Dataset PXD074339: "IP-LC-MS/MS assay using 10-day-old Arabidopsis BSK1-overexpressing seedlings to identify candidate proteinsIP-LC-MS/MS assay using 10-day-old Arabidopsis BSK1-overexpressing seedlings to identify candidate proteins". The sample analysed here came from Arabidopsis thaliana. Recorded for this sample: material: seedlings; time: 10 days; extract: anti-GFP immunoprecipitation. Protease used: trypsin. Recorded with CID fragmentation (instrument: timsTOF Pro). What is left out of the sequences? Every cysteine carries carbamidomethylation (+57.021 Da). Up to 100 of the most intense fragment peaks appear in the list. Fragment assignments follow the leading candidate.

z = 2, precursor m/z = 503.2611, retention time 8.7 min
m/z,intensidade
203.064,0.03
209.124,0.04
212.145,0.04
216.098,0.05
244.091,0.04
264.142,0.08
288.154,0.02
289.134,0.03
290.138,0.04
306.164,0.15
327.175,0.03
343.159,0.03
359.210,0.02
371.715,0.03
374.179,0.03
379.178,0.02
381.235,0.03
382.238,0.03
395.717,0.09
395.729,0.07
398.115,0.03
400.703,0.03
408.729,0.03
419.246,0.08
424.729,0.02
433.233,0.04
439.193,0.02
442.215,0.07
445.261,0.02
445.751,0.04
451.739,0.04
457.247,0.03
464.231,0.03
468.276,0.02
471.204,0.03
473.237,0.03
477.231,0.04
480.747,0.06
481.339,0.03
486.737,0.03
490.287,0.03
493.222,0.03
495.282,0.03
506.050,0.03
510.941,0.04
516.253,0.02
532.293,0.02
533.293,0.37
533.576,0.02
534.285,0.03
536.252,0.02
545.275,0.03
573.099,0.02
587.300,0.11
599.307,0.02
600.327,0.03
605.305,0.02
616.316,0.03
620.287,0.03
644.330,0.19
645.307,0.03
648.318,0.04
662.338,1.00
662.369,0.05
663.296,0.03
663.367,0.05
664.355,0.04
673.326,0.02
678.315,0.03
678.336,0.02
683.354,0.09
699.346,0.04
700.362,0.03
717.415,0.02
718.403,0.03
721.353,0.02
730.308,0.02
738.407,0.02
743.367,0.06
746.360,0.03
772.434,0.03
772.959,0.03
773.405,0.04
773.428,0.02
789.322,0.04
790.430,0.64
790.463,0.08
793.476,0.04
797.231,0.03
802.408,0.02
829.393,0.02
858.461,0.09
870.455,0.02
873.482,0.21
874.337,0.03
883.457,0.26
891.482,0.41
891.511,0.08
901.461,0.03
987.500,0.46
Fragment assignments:
306.164,y2
419.246,y3
533.293,y4
662.338,y5
790.430,y6
395.717,y6^2
891.482,y7
216.098,b2
473.237,b4
700.362,b6
289.134,y2-NH3
516.253,y4-NH3
644.330,y5-H2O
645.307,y5-NH3
772.434,y6-H2O
773.405,y6-NH3
873.482,y7-H2O
683.354,b6-NH3
Assignment: NTKENIMR
Probability correct: 0.99
Not ruled out: none close
Modifications: none | Chemical formula: C40H72N14O14S | Error: +0.3 ppm | Explained intensity: 50% | Bond coverage: 6 of 7 | Stretches of unproven order: M7-R8